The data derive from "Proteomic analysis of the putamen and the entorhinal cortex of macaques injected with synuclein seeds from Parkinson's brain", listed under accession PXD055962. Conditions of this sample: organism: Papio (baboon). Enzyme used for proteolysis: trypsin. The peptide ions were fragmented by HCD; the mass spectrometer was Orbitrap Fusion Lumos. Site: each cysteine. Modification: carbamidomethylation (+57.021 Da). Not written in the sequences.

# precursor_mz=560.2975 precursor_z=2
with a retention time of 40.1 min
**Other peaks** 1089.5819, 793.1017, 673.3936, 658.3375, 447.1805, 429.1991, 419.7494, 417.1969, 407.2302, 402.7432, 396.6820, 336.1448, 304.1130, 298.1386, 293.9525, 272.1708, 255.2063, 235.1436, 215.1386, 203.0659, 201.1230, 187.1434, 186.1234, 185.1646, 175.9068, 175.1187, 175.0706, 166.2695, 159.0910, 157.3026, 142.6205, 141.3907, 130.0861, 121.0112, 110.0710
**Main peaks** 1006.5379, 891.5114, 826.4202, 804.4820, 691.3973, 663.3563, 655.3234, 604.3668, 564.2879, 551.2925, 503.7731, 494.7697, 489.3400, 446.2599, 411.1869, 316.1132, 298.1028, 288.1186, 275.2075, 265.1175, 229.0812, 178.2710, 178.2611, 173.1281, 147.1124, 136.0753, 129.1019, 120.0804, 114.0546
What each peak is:
ion	m/z
y1+	147.1124
y2+	275.2075
y4+	489.3400
y5+	604.3668
y6+	691.3973
y7+	804.4820
y7++	402.7432
y8+	891.5114
y8++	446.2599
y9+	1006.5379
y9++	503.7731
b1+	114.0546
b2+	229.0812
b3+	316.1132
b4+	429.1991
y1-H2O+	129.1019
y1-NH3+	130.0861
y9-H2O++	494.7697
b3-H2O+	298.1028
b4-H2O+	411.1869
a3+	288.1186
precursor-H2O++	551.2925
internal SL-CO	173.1281
internal DS-CO	175.0706
internal TL-CO	187.1434
internal SL	201.1230
internal DS	203.0659
internal TL	215.1386
internal SDT	304.1130
internal LSDT	417.1969
Call: [Acetyl]-ADSLSDTLKK 0.99
Mods: acetylation on the N-terminus; Monoisotopic mass: 1118.5819 Da; Share of listed intensity explained: 66%; Protein match: Rap1 GTPase-GDP dissociation stimulator 1 (RAP1GDS1, A0A2I3NCI2); Neutral mass: 1118.580 Da; Residues the ladder does not order: T7-L8